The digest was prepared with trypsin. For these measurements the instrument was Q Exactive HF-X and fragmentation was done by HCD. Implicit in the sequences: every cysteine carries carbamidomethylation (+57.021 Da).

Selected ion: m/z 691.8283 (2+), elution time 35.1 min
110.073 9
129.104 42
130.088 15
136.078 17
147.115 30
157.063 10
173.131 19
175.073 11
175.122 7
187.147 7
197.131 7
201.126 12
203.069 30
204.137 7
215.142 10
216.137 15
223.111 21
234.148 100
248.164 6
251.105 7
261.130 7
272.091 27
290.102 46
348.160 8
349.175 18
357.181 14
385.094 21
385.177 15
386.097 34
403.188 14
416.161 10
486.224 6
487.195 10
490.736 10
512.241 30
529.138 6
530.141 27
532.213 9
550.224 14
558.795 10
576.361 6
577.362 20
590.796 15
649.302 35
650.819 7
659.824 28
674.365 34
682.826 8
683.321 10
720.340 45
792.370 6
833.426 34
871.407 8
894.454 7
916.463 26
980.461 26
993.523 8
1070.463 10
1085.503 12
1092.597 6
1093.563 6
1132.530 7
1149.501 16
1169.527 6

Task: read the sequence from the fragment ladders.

The precursor ion at m/z 691.8283 carries charge 2+, so its neutral mass is 1381.642 Da.

Reading from the C-terminal end, the y series starts at water plus a proton (19.018):
y1 147.115: +128.097 = K
y2 234.148: +87.033 = S
y3 349.175: +115.027 = D
y4 512.241: +163.066 = Y
y5 649.302: +137.061 = H
y6 720.340: +71.038 = A
y7 833.426: +113.086 = L/I
y8 980.461: +147.035 = M(+15.99)
Last y -> MH+ (whole peptide): 402.19 = unidentified residues

b ions in order from the N-terminus, measured from a proton (1.007):
b2 203.069: +202.062 = a mass that would fit A + M, or D + S
b3 290.102: +87.033 = S
b4 403.188: +113.086 = L/I
b5 550.224: +147.036 = M(+15.99)
b? 871.407: +321.183 = unidentified residues
b? 1149.501: +278.094 = a mass that would fit D + Y, or F + M, or M + M(+15.99)
The last b ion falls 215.14 short of MH+ minus water, which corresponds to a mass that would fit K + S

Together the steps give <202.062>SLM(ox)LAHYDSK, with each open stretch written as its mass. Any L could be I.

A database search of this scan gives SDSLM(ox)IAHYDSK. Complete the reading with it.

- SD: calculated 202.059, observed 202.062
Total: 1381.618 Da calculated, 1381.642 Da from the precursor.

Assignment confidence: 99%
Annotation:
* 110.073 = immonium H
* 129.104 = y1-H2O
* 130.088 = y1-NH3
* 136.078 = immonium Y
* 147.115 = y1
* 173.131 = SL-CO internal
* 175.073 = a2
* 201.126 = SL internal
* 203.069 = b2
* 216.137 = y2-H2O
* 234.148 = y2
* 261.130 = LM(ox) internal
* 272.091 = b3-H2O
* 290.102 = b3
* 349.175 = y3
* 385.177 = b4-H2O
* 403.188 = b4
* 416.161 = HYD internal
* 486.224 = b5-CH4SO
* 490.736 = y8(2+)
* 512.241 = y4
* 532.213 = b5-H2O
* 550.224 = b5
* 558.795 = y10-CH4SO(2+)
* 590.796 = y10(2+)
* 649.302 = y5
* 659.824 = p-CH4SO(2+)
* 682.826 = p-H2O(2+)
* 683.321 = p-H2O(2+) iso1
* 720.340 = y6
* 833.426 = y7
* 871.407 = b8
* 916.463 = y8-CH4SO
* 980.461 = y8
* 1085.503 = b10-CH4SO
* 1149.501 = b10